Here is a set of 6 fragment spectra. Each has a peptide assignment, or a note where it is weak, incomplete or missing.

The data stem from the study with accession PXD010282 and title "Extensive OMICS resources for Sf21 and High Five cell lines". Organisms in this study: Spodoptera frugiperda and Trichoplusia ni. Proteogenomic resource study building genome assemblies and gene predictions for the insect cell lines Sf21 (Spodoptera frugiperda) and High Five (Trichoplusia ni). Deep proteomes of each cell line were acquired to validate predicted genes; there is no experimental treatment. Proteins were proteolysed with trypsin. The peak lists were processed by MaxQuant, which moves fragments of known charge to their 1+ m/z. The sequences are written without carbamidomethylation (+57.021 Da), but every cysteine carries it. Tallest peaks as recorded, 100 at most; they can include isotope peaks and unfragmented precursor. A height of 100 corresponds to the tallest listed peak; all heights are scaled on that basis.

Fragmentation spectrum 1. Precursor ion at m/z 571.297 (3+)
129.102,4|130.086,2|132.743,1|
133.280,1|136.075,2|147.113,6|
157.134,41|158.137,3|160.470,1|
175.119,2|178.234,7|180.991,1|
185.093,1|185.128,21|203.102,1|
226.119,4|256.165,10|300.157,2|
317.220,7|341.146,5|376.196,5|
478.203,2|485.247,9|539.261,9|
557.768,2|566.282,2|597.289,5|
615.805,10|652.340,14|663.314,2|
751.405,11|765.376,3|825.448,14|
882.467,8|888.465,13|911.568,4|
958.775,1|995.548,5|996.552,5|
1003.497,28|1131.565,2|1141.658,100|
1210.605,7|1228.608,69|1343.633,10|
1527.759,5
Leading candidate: AIALDPQN[Deamidated]HVLYSNR
Assignment confidence: 0.98
Modified residues: deamidation on N8
Calculated mass: 1710.8689 Da
Matched peaks: 136.075 is imm Y; 157.134 is a2; 158.137 is a2 iso1; 175.119 is y1; 185.128 is b2; 226.119 is int(PQ); 256.165 is b3; 300.157 is int(ALD); 341.146 is int(DPQ); 376.196 is y3; 478.203 is int(PQN[Deamidated]H); 539.261 is y4; 557.768 is y9-NH3^2; 566.282 is y9^2; 652.340 is y5; 663.314 is y11-H2O^2; 751.405 is y6; 888.465 is y7; 1003.497 is y8; 1131.565 is y9; 1210.605 is y10-H2O; 1228.608 is y10; 1343.633 is y11; 1527.759 is y13

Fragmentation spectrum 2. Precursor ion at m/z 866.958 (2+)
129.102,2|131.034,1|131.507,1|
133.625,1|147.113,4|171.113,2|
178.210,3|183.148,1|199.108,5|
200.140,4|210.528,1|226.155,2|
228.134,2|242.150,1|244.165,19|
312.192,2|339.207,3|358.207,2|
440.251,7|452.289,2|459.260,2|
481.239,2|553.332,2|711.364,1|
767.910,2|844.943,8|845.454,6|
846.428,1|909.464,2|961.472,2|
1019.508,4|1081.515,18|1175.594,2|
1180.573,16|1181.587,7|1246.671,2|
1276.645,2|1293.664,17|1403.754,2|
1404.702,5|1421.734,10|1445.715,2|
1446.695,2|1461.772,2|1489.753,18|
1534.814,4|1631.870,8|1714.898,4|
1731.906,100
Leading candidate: TPIQIVGDDLTVTNPK and a sodium ion in place of a proton (+21.982 Da), position not fixed by the fragments
Assignment confidence: 0.90
Matched peaks: 129.102 is y1-H2O; 147.113 is y1; 171.113 is a2; 199.108 is b2; 226.155 is y2-H2O; 242.150 is int(IQ); 244.165 is y2; 312.192 is b3; 358.207 is y3; 440.251 is b4; 452.289 is int(PIQI); 459.260 is y4; 553.332 is b5; 711.364 is y13^2; 767.910 is y14^2; 909.464 is y8; 961.472 is b9; 1081.515 is y10; 1175.594 is b11; 1180.573 is y11; 1181.587 is y11 iso1; 1276.645 is y12-NH3; 1293.664 is y12; 1404.702 is y13-NH3; 1421.734 is y13; 1489.753 is b14; 1534.814 is y14; 1631.870 is y15

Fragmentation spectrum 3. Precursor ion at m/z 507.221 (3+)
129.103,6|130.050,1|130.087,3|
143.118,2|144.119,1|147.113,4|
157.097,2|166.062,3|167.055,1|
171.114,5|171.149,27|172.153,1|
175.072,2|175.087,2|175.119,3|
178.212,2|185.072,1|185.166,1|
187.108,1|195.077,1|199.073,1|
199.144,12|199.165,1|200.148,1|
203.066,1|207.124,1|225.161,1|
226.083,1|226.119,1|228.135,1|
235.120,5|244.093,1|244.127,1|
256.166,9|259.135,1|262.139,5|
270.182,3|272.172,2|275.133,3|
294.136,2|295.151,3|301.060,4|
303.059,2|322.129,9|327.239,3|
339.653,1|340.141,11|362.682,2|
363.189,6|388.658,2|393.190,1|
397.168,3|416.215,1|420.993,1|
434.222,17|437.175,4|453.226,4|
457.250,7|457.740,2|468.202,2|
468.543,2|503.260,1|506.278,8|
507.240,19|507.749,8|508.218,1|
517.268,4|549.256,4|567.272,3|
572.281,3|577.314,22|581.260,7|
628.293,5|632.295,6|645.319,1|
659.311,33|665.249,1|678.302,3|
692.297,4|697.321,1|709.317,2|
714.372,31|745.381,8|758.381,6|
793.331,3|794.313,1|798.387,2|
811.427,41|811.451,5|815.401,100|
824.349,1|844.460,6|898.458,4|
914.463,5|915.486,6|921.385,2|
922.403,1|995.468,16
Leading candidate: W[Oxidation]HLNEDQM[Oxidation]ATDK
Assignment confidence: 0.65
Also possible: WH[Oxidation]LNEDQM[Oxidation]ATDK - 0.05
Matched peaks, taking the likeliest candidate: 129.103 is y1-H2O; 130.087 is y1-NH3; 147.113 is y1; 175.087 is a1; 244.127 is y2-H2O; 262.139 is y2; 275.133 is b4-H2O^2; 322.129 is b2-H2O; 339.653 is b5-H2O^2; 340.141 is b2; 363.189 is y3; 397.168 is b6-H2O^2; 416.215 is y4-H2O; 434.222 is y4; 453.226 is b3; 549.256 is b4-H2O; 567.272 is b4; 581.260 is y5; 645.319 is y6-CH4SO; 678.302 is b5-H2O; 692.297 is y6-NH3; 709.317 is y6; 793.331 is b6-H2O; 794.313 is b6-NH3; 824.349 is y7; 921.385 is b7-H2O

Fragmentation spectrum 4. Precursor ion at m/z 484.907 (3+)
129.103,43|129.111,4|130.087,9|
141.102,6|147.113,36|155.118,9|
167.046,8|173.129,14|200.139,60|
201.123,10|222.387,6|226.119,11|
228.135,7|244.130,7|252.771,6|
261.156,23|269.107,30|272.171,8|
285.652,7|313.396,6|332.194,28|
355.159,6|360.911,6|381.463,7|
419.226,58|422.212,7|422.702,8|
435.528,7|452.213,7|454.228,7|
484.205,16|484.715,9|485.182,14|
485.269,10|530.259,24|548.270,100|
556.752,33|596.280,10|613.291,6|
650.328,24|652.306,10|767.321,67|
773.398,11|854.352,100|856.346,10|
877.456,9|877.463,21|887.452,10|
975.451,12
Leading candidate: NIIHGSD[Dehydrated]SVESANK
Assignment confidence: 0.40
Also possible: NIIHGS[Dehydrated]DSVESANK - 0.25; NIIHGSDS[Dehydrated]VESANK - 0.25
Matched peaks, taking the likeliest candidate: 129.103 is y1-H2O; 130.087 is y1-NH3; 147.113 is y1; 200.139 is a2; 228.135 is b2; 244.130 is y2-NH3; 261.156 is y2; 332.194 is y3; 419.226 is y4; 530.259 is y5-H2O; 548.270 is y5; 556.752 is y11^2; 613.291 is y12^2

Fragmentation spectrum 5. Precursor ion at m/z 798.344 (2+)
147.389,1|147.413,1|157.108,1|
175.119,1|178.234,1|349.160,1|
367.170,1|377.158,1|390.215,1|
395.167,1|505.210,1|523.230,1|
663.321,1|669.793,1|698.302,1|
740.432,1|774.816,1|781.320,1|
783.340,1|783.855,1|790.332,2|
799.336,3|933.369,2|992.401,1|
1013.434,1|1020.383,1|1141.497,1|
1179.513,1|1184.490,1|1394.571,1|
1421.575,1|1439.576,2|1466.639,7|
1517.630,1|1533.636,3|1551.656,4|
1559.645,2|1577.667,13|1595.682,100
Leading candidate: EAGHQTSAESWGTGR, carrying a sodium ion in place of a proton (+21.982 Da) at an undetermined site
Assignment confidence: 0.40
Matched peaks: 157.108 is y1-H2O; 175.119 is y1; 367.170 is a4; 377.158 is b4-H2O; 390.215 is y4; 395.167 is b4; 505.210 is b5-H2O; 523.230 is b5; 663.321 is y6; 669.793 is y12^2; 698.302 is y13^2; 933.369 is b9; 992.401 is a10; 1020.383 is b10; 1184.490 is y11-NH3; 1421.575 is b14; 1466.639 is y14; 1595.682 is prec

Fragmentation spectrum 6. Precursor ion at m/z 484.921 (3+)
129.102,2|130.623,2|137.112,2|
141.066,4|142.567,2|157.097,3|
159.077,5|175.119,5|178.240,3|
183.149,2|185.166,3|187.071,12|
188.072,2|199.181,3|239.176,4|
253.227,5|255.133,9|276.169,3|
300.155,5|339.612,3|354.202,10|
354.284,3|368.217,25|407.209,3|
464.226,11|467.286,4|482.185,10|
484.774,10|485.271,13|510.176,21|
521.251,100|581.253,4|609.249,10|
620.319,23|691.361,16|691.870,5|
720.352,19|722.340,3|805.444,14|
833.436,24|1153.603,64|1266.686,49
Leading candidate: ADIGEVLLVGGMTR with a sodium ion in place of a proton (+21.982 Da) (unlocalised)
Assignment confidence: 0.90
Matched peaks: 129.102 is int(VG-CO); 157.097 is int(VG); 159.077 is a2; 175.119 is y1; 187.071 is b2; 188.072 is b2 iso1; 276.169 is y2; 300.155 is b3; 407.209 is y3; 464.226 is y4; 521.251 is y5; 620.319 is y6; 691.361 is y13^2; 691.870 is y13^2 iso1; 720.352 is b7; 805.444 is a8; 833.436 is b8; 1153.603 is y11; 1266.686 is y12